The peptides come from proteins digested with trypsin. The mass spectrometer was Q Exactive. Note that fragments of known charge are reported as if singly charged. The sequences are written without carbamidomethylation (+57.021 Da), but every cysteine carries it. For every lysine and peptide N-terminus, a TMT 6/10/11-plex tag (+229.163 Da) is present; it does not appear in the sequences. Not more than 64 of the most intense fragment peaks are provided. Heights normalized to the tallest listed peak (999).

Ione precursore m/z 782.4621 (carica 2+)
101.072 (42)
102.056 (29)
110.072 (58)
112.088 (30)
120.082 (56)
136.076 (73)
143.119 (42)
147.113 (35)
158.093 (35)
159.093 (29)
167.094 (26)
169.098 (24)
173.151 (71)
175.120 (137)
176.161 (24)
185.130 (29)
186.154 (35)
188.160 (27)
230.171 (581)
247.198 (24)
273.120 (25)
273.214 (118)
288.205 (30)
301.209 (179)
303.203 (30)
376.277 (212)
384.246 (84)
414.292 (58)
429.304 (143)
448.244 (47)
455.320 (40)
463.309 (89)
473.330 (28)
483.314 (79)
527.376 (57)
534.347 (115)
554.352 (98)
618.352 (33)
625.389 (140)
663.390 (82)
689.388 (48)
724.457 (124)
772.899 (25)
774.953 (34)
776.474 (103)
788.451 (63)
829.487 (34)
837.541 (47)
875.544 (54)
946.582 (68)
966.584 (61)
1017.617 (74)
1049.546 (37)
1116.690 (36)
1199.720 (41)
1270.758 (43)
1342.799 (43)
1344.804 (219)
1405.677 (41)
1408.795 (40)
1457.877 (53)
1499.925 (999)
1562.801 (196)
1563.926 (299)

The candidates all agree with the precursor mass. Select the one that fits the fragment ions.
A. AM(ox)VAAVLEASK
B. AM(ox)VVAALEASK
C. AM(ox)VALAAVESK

AM(ox)VAAVLEASK, candidate A. Matched b and y ions per candidate: 14 for A, 10 for B and 8 for C.

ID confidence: 0.99
Matched peaks:
E immonium	102.056
cleaved tag	230.171
a1	273.214
b1	301.209
y1	376.277
b2-CH4SO	384.246
b2	448.244
y2	463.309
b3-CH4SO	483.314
y3	534.347
b4-CH4SO	554.352
b4	618.352
b5-CH4SO	625.389
y4	663.390
b5	689.388
b6-CH4SO	724.457
y5	776.474
b6	788.451
b7-CH4SO	837.541
y6	875.544
y7	946.582
b8-CH4SO	966.584
y8	1017.617
y9	1116.690
y10-CH4SO	1199.720
precursor	1563.926